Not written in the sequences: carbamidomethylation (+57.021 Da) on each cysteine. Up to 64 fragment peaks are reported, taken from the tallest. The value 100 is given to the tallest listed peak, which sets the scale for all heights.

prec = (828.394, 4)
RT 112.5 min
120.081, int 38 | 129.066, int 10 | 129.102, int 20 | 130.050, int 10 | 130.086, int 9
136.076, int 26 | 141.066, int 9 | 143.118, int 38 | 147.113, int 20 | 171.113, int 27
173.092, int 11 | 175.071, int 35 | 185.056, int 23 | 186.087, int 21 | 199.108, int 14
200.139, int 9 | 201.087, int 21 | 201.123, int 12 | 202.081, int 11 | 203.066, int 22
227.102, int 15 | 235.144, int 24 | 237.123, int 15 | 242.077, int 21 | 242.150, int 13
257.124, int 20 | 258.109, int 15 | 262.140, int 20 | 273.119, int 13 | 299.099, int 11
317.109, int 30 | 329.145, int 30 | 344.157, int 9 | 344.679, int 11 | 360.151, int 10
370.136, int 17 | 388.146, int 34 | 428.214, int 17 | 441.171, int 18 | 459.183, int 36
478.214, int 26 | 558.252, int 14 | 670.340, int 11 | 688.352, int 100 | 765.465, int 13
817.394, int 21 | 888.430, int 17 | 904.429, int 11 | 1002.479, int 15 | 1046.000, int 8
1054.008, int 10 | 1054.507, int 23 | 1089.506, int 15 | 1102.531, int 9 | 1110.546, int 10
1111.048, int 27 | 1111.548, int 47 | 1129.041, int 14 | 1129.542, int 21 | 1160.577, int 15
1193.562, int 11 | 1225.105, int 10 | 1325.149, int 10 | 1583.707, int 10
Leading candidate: QDRYVEILDADLAN[Deamidated]FYSELIDEVSNYSK
Conf.: 25%
Not ruled out: something unlisted 75%
Precursor neutral mass: 3309.547 Da
Ions assigned:
- y1, 147.113
- y3^2, 199.108
- y9, 1054.507
- b19^2, 1129.041
- y1-18, 129.102
- y1-17, 130.086
- imm. F, 120.081
- imm. Y, 136.076
- b19^2 M+1, 1129.542

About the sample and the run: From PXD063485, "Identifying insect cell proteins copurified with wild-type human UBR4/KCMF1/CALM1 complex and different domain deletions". In terms of species, the sample is from Trichoplusia ni. For digestion, trypsin was used. Tandem mass spectra were obtained on Orbitrap Exploris 480 by means of HCD fragmentation.